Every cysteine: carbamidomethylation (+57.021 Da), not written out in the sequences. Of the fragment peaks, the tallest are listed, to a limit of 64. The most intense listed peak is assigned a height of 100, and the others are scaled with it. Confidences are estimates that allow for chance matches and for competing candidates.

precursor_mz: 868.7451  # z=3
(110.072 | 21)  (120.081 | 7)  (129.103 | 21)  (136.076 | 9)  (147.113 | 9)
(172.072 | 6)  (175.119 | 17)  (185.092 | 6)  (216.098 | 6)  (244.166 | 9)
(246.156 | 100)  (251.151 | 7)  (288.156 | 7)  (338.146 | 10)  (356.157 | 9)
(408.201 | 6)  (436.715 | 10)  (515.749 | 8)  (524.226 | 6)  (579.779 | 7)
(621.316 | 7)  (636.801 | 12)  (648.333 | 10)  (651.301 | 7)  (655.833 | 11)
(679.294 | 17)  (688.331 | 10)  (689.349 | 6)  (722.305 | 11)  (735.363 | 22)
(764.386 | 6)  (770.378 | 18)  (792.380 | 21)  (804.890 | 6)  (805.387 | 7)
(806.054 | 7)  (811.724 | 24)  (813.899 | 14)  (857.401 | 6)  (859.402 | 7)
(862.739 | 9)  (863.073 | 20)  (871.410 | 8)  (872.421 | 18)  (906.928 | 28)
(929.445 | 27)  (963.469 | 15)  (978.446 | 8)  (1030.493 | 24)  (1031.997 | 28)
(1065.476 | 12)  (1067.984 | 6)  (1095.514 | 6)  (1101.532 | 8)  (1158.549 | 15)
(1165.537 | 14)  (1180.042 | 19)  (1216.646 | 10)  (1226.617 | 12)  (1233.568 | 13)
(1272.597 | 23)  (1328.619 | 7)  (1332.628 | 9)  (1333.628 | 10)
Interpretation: GNPSWHLADSPAVNGATGHSSSLDAR (prob. 99%)
Elemental formula: C109H166N36O39; Calculated monoisotopic mass: 2603.2113 Da; Intensity explained: 79%; Backbone bonds with an ion: 19 of 25; Protein's organism: Homo sapiens; Stretches of unproven order: G1-N2, P3-S4, P11-A12, S21-D24
Peak assignments: y2 (246.156); y21^2+ (1031.997); y19^2+ (906.928); y9 (929.445); y10 (1030.493); y24^3+ (811.724); y13 (1272.597); y7 (735.363); immonium H (110.072); b7 (792.380); prec-17^3+ (863.073); b24^2+ (1180.042); y8 (872.421); y16^2+ (770.378); b6 (679.294); y1 (175.119); y12 (1158.549); y20^2+ (963.469); y17^2+ (813.899); b12 (1233.568); y13^2+ (636.801); b10 (1065.476); y8^2+ (436.715); y6 (648.333); b4-18 (338.146); b13 isotope (1333.628); prec-18^3+ (862.739); b13 (1332.628); b4 (356.157); y10^2+ (515.749); y11 (1101.532); b9 (978.446); y18^2+ (871.410); internal-HL (251.151); internal-SSL (288.156); y17-17^2+ (805.387); y12^2+ (579.779); a6 (651.301); internal-PSWHL (621.316); b5-18 (524.226); b2 (172.072); a7 (764.386); y17-18^2+ (804.890); internal-PS (185.092)

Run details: Sample source (organism): Homo sapiens. Recorded for this sample: material: bladder tissue; method: LC-MS/MS, Q Exactive HF. Spectra were acquired by HCD fragmentation.